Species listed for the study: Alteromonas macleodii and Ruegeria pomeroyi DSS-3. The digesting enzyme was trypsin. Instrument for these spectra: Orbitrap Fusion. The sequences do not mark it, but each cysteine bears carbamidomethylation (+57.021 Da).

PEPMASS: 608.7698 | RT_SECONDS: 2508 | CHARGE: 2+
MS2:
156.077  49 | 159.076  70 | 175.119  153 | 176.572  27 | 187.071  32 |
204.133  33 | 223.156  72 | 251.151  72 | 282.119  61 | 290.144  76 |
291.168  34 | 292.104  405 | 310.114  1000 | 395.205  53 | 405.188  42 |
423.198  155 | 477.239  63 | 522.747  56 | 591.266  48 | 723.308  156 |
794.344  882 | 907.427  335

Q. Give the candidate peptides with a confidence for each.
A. GDHIADMGSTGR, probability 99%

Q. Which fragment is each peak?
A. int. TG (159.076); y1 (175.119); int. AD (187.071); int. HI-CO (223.156); int. HI (251.151); a3 (282.119); b3-H2O (292.104); b3 (310.114); a4 (395.205); b4-H2O (405.188); b4 (423.198); y5 (477.239); y10^2+ (522.747); y7 (723.308); y8 (794.344); y9 (907.427)